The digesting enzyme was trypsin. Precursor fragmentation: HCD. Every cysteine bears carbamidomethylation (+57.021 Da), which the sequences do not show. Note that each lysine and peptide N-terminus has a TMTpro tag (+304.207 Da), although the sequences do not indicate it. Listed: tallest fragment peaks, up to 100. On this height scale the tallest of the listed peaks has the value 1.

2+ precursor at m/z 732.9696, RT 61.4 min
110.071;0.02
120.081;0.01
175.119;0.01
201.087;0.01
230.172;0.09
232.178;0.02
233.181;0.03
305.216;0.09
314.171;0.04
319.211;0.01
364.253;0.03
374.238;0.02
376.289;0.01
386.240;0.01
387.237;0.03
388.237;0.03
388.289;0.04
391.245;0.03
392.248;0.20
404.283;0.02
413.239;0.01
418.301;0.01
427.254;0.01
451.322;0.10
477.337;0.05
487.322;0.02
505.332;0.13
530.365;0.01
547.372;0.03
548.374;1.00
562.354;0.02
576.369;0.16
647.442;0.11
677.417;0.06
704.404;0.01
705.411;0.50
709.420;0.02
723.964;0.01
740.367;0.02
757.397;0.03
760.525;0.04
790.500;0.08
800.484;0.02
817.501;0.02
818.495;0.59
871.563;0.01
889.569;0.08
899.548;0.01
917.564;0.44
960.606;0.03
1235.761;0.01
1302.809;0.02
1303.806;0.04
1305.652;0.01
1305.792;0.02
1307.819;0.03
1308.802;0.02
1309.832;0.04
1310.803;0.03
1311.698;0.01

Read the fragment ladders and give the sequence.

Charge 2+ and m/z 732.9696 put the neutral mass of the precursor at 1463.925 Da.

The y series goes from the C-terminus, and its starting value is water plus a proton (19.018):
y1 451.322: +432.304 = K(+304.21)
y2 548.374: +97.052 = P
y3 647.442: +99.068 = V
y4 760.525: +113.083 = L/I
y5 889.569: +129.044 = E
y6 960.606: +71.037 = A
Taking the last y ion from MH+ leaves 504.33 = possibly L/I + S, or T + V, after taking off the terminal +304.21

b-ion series, N-terminus onward, starting at 1.007 (a proton):
b1 392.248: +391.241 = S with the terminal +304.21
b2 505.332: +113.084 = L/I
b3 576.369: +71.037 = A
b4 705.411: +129.042 = E
b5 818.495: +113.084 = L/I
b6 917.564: +99.069 = V
Subtracting water and the last b ion from MH+: 529.36 = possibly K(+304.21) + P

Record: peptide SIAELVPK, matched; mass 1463.921 Da, calculated. Caveat: nothing in these steps tells L from I.

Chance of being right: 99%
Interpreted peaks: 451.32 -> y1 | 548.37 -> y2 | 647.44 -> y3 | 760.53 -> y4 | 889.57 -> y5 | 960.61 -> y6 | 392.25 -> b1 | 505.33 -> b2 | 576.37 -> b3 | 705.41 -> b4 | 818.50 -> b5 | 917.56 -> b6 | 530.37 -> y2-H2O | 871.56 -> y5-H2O | 487.32 -> b2-H2O | 800.48 -> b5-H2O | 899.55 -> b6-H2O | 364.25 -> a1 | 477.34 -> a2 | 677.42 -> a4 | 790.50 -> a5 | 723.96 -> precursor-H2O^2+ | 201.09 -> internal AE | 314.17 -> internal IAE | 413.24 -> internal AELV | 427.25 -> internal IAEL | 305.22 -> cleaved tag